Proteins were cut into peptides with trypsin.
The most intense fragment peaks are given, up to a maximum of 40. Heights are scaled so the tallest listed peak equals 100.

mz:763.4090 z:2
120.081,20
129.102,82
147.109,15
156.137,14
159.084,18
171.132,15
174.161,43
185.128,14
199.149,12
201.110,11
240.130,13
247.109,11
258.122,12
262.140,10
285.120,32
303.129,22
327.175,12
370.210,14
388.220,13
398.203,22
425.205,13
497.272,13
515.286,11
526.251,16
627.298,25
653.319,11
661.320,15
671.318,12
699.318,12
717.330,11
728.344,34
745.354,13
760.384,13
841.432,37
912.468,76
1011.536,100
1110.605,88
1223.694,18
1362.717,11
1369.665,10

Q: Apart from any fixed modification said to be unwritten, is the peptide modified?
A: No, none.

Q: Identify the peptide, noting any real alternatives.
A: ASGSIVVALTTTYDK
Estimated confidence: 99%
Other candidates: none in contention

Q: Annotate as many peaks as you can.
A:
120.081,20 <?>
129.102,82 <y1-H2O>
147.109,15 <?>
156.137,14 <?>
159.084,18 <?>
171.132,15 <?>
174.161,43 <?>
185.128,14 <internal AL>
199.149,12 <?>
201.110,11 <?>
240.130,13 <?>
247.109,11 <?>
258.122,12 <?>
262.140,10 <y2>
285.120,32 <b4-H2O>
303.129,22 <b4>
327.175,12 <?>
370.210,14 <?>
388.220,13 <?>
398.203,22 <b5-H2O>
425.205,13 <y3>
497.272,13 <b6-H2O>
515.286,11 <b6>
526.251,16 <y4>
627.298,25 <y5>
653.319,11 <?>
661.320,15 <?>
671.318,12 <?>
699.318,12 <?>
717.330,11 <?>
728.344,34 <y6>
745.354,13 <?>
760.384,13 <?>
841.432,37 <y7>
912.468,76 <y8>
1011.536,100 <y9>
1110.605,88 <y10>
1223.694,18 <y11>
1362.717,11 <?>
1369.665,10 <?>

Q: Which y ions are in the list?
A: y2, y3, y4, y5, y6, y7, y8, y9, y10 and y11.

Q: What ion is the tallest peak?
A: m/z 1011.536 = y9; the last 9 residues (VALTTTYDK), charge 1+.

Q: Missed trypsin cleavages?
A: No site was missed.

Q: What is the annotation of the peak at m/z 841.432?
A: The peak at m/z 841.432 comes from y7, that is, the last 7 residues (LTTTYDK), charge 1+.